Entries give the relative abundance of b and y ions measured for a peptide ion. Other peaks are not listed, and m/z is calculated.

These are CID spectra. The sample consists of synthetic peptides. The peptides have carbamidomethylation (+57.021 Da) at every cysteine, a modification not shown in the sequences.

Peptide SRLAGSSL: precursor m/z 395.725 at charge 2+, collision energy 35
- [132.102, 28] = y1
- [219.134, 39] = y2
- [244.140, 9] = b2
- [306.166, 7] = y3
- [330.177, 20] = b7^2+
- [357.224, 11] = b3
- [363.187, 30] = y4
- [428.262, 33] = b4
- [434.225, 7] = y5
- [485.283, 15] = b5
- [547.309, 13] = y6
- [572.315, 57] = b6
- [659.347, 100] = b7

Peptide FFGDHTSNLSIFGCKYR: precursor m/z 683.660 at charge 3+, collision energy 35
- [233.642, 3] = y3^2+
- [295.144, 8] = b2
- [302.629, 1] = b5^2+
- [313.658, 2] = y4^2+
- [338.182, 6] = y2
- [342.168, 5] = y5^2+
- [352.166, 2] = b3
- [415.703, 26] = y6^2+
- [453.691, 2] = b8^2+
- [466.277, 6] = y3
- [467.193, 8] = b4
- [472.245, 10] = y7^2+
- [510.233, 5] = b9^2+
- [515.761, 12] = y8^2+
- [553.749, 11] = b10^2+
- [572.303, 8] = y9^2+
- [604.251, 12] = b5
- [610.291, 6] = b11^2+
- [626.308, 16] = y4
- [629.324, 11] = y10^2+
- [672.840, 32] = y11^2+
- [705.299, 4] = b6
- [712.336, 4] = b13^2+
- [723.364, 28] = y12^2+
- [792.331, 50] = b7
- [830.398, 55] = y6
- [849.407, 12] = y14^2+
- [856.398, 6] = b15^2+
- [877.918, 100] = y15^2+
- [906.374, 6] = b8
- [937.930, 6] = b16^2+
- [943.482, 15] = y7
- [951.452, 16] = y16^2+
- [1019.458, 5] = b9
- [1030.514, 9] = y8
- [1106.490, 8] = b10
- [1143.598, 2] = y9
- [1219.574, 10] = b11
- [1366.643, 1] = b12

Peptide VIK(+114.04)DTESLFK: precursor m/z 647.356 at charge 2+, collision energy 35
- [213.160, 3] = b2
- [294.181, 6] = y2
- [407.265, 2] = y3
- [455.298, 19] = b3
- [494.297, 9] = y4
- [541.280, 100] = y8^2+
- [570.325, 5] = b4
- [597.822, 29] = y9^2+
- [623.340, 4] = y5
- [724.388, 13] = y6
- [800.415, 4] = b6
- [839.415, 48] = y7
- [887.447, 1] = b7
- [1000.531, 5] = b8
- [1081.552, 39] = y8
- [1147.599, 7] = b9

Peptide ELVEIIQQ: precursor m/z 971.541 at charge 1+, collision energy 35
- [275.135, 2] = y2
- [342.202, 8] = b3
- [388.219, 11] = y3
- [471.245, 12] = b4
- [501.303, 8] = y4
- [584.329, 74] = b5
- [630.346, 11] = y5
- [697.413, 100] = b6
- [729.414, 5] = y6
- [825.472, 62] = b7

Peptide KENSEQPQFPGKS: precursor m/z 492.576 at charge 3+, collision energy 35
- [194.613, 5] = y4^2+
- [234.145, 1] = y2
- [258.145, 2] = b2
- [268.147, 5] = y5^2+
- [291.166, 2] = y3
- [294.635, 4] = b5^2+
- [332.177, 2] = y6^2+
- [358.664, 19] = b6^2+
- [372.188, 11] = b3
- [380.703, 100] = y7^2+
- [388.219, 47] = y4
- [407.190, 2] = b7^2+
- [444.732, 10] = y8^2+
- [459.220, 4] = b4
- [471.220, 33] = b8^2+
- [535.287, 40] = y5
- [544.754, 31] = b9^2+
- [552.770, 2] = y10^2+
- [588.262, 24] = b5
- [593.280, 3] = b10^2+
- [609.791, 1] = y11^2+
- [621.791, 2] = b11^2+
- [663.346, 4] = y6
- [674.312, 3] = y12^2+
- [685.839, 35] = b12^2+
- [716.321, 67] = b6
- [760.399, 40] = y7
- [888.457, 1] = y8
- [941.432, 3] = b8
- [1088.501, 3] = b9

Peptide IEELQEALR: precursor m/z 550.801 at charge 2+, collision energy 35
- [175.119, 6] = y1
- [243.134, 35] = b2
- [244.645, 4] = y4^2+
- [288.203, 12] = y2
- [359.240, 14] = y3
- [365.216, 1] = y6^2+
- [372.177, 20] = b3
- [429.738, 2] = y7^2+
- [485.261, 17] = b4
- [488.283, 28] = y4
- [494.259, 3] = y8^2+
- [613.319, 9] = b5
- [616.341, 41] = y5
- [729.425, 30] = y6
- [742.362, 6] = b6
- [813.399, 8] = b7
- [858.468, 100] = y7
- [926.483, 10] = b8
- [987.511, 10] = y8

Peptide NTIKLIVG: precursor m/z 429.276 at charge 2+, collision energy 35
- [175.108, 20] = y2
- [216.098, 33] = b2
- [229.142, 1] = b4^2+
- [285.684, 3] = b5^2+
- [288.192, 3] = y3
- [321.731, 1] = y6^2+
- [329.182, 19] = b3
- [342.226, 6] = b6^2+
- [372.255, 8] = y7^2+
- [391.760, 100] = b7^2+
- [401.276, 9] = y4
- [457.277, 2] = b4
- [529.371, 45] = y5
- [570.361, 6] = b5
- [642.455, 76] = y6
- [683.445, 57] = b6
- [782.513, 5] = b7

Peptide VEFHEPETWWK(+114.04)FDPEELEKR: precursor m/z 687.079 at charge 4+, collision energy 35
- [229.118, 4] = b2
- [257.126, 1] = b4^2+
- [273.174, 3] = y4^2+
- [303.214, 15] = y2
- [337.695, 9] = y5^2+
- [376.187, 2] = b3
- [402.217, 1] = y6^2+
- [432.257, 10] = y3
- [434.695, 2] = b7^2+
- [450.743, 100] = y7^2+
- [468.909, 6] = y10^3+
- [485.219, 5] = b8^2+
- [508.256, 8] = y8^2+
- [513.246, 5] = b4
- [528.581, 2] = b11^3+
- [530.935, 54] = y11^3+
- [545.341, 10] = y4
- [577.604, 2] = b12^3+
- [578.259, 9] = b9^2+
- [581.791, 35] = y9^2+
- [592.962, 36] = y12^3+
- [615.946, 3] = b13^3+
- [626.644, 29] = y13^3+
- [642.288, 22] = b5
- [648.297, 3] = b14^3+
- [669.658, 12] = y14^3+
- [671.299, 6] = b10^2+
- [674.383, 15] = y5
- [691.311, 7] = b15^3+
- [702.009, 11] = y15^3+
- [702.859, 68] = y10^2+
- [734.325, 2] = b16^3+
- [739.341, 17] = b6
- [745.023, 2] = y16^3+
- [772.020, 1] = b17^3+
- [790.710, 28] = y17^3+
- [792.367, 16] = b11^2+
- [795.899, 37] = y11^2+
- [803.426, 7] = y6
- [857.732, 3] = b19^3+
- [865.902, 2] = b12^2+
- [868.384, 14] = b7
- [882.747, 4] = y19^3+
- [888.939, 14] = y12^2+
- [900.479, 24] = y7
- [923.415, 23] = b13^2+
- [939.463, 4] = y13^2+
- [969.431, 15] = b8
- [971.942, 3] = b14^2+
- [1015.505, 4] = y8
- [1036.463, 7] = b15^2+
- [1052.510, 11] = y15^2+
- [1117.032, 5] = y16^2+
- [1155.510, 16] = b9
- [1157.526, 4] = b17^2+
- [1162.574, 3] = y9
- [1222.047, 5] = b18^2+
- [1341.590, 5] = b10

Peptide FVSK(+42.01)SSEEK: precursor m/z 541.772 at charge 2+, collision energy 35
- [247.144, 20] = b2
- [276.155, 4] = y2
- [296.160, 1] = b5^2+
- [334.176, 2] = b3
- [405.198, 2] = y3
- [418.703, 18] = y7^2+
- [468.238, 3] = y8^2+
- [492.230, 5] = y4
- [504.282, 2] = b4
- [579.262, 15] = y5
- [591.314, 2] = b5
- [749.368, 7] = y6
- [807.388, 3] = b7
- [836.400, 100] = y7
- [935.468, 2] = y8
- [936.431, 4] = b8

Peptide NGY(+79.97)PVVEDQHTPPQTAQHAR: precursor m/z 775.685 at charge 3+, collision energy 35
- [415.101, 8] = b3
- [454.738, 1] = y8^2+
- [503.265, 10] = y9^2+
- [553.789, 2] = y10^2+
- [611.223, 2] = b5
- [622.318, 1] = y11^2+
- [660.766, 1] = b11^2+
- [683.358, 2] = y6
- [686.347, 5] = y12^2+
- [710.291, 3] = b6
- [743.861, 5] = y13^2+
- [757.819, 9] = b13^2+
- [808.382, 13] = y14^2+
- [821.849, 1] = b14^2+
- [839.333, 1] = b7
- [857.916, 10] = y15^2+
- [907.891, 2] = b16^2+
- [908.470, 1] = y8
- [954.360, 2] = b8
- [955.977, 100] = y17^2+
- [1005.522, 7] = y9
- [1077.492, 3] = y18^2+
- [1106.570, 2] = y10
- [1320.526, 1] = b11

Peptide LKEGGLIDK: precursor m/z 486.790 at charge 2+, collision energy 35
- [147.113, 10] = y1
- [214.629, 1] = b4^2+
- [242.186, 10] = b2
- [243.140, 4] = b5^2+
- [244.658, 4] = y4^2+
- [262.140, 23] = y2
- [356.224, 2] = b7^2+
- [366.200, 2] = y7^2+
- [371.229, 11] = b3
- [375.224, 7] = y3
- [413.737, 3] = b8^2+
- [428.250, 4] = b4
- [430.248, 63] = y8^2+
- [545.329, 5] = y5
- [598.356, 11] = b6
- [602.351, 38] = y6
- [711.440, 27] = b7
- [731.393, 100] = y7
- [826.467, 43] = b8

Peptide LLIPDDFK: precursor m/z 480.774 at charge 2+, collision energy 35
- [227.175, 51] = b2
- [294.181, 6] = y2
- [340.259, 31] = b3
- [367.690, 11] = y6^2+
- [621.288, 100] = y5
- [667.366, 6] = b6
- [734.372, 77] = y6
- [847.456, 2] = y7

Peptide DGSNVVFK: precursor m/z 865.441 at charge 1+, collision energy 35
- [294.181, 14] = y2
- [374.131, 5] = b4
- [393.250, 30] = y3
- [473.199, 45] = b5
- [492.318, 9] = y4
- [572.267, 29] = b6
- [606.361, 6] = y5
- [693.393, 5] = y6
- [719.336, 21] = b7
- [750.414, 100] = y7